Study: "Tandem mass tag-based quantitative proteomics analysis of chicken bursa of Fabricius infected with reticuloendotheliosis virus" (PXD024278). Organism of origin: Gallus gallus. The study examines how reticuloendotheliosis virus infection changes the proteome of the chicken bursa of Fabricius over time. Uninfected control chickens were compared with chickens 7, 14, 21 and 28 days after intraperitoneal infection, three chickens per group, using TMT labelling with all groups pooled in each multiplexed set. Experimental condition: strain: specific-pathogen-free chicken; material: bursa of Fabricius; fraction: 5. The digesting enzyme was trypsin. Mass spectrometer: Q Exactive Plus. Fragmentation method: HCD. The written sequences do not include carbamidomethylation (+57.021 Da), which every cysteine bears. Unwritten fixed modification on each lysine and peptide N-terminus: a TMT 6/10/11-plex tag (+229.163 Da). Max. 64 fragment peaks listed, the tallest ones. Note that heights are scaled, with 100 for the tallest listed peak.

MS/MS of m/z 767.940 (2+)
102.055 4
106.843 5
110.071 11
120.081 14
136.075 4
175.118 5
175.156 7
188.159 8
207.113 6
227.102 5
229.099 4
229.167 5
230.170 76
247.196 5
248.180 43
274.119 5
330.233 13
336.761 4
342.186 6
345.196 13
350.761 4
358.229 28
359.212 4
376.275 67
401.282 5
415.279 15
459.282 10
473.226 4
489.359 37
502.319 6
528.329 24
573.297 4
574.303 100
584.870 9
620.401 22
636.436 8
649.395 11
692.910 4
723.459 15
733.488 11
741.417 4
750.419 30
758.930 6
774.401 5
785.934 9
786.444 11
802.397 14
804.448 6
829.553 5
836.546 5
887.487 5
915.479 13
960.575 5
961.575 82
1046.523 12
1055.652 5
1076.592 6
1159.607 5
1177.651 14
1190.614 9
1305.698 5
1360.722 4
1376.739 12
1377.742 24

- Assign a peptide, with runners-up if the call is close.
  QTDPMIMLK (99%)

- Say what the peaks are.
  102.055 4 [?]
106.843 5 [?]
110.071 11 [?]
120.081 14 [?]
136.075 4 [?]
175.118 5 [?]
175.156 7 [?]
188.159 8 [?]
207.113 6 [?]
227.102 5 [?]
229.099 4 [internal PM]
229.167 5 [?]
230.170 76 [cleaved tag]
247.196 5 [?]
248.180 43 [?]
274.119 5 [?]
330.233 13 [a1]
336.761 4 [?]
342.186 6 [internal PMI]
345.196 13 [?]
350.761 4 [?]
358.229 28 [b1]
359.212 4 [?]
376.275 67 [y1]
401.282 5 [?]
415.279 15 [?]
459.282 10 [?]
473.226 4 [internal PMIM]
489.359 37 [y2]
502.319 6 [?]
528.329 24 [?]
573.297 4 [?]
574.303 100 [b3]
584.870 9 [?]
620.401 22 [y3]
636.436 8 [?]
649.395 11 [?]
692.910 4 [?]
723.459 15 [?]
733.488 11 [y4]
741.417 4 [?]
750.419 30 [?]
758.930 6 [p-H2O 2+]
774.401 5 [a5]
785.934 9 [?]
786.444 11 [?]
802.397 14 [b5]
804.448 6 [?]
829.553 5 [?]
836.546 5 [?]
887.487 5 [a6]
915.479 13 [b6]
960.575 5 [?]
961.575 82 [y6]
1046.523 12 [b7]
1055.652 5 [?]
1076.592 6 [?]
1159.607 5 [b8]
1177.651 14 [y8]
1190.614 9 [?]
1305.698 5 [?]
1360.722 4 [?]
1376.739 12 [?]
1377.742 24 [?]

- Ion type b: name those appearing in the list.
  b1, b3, b5, b6, b7 and b8.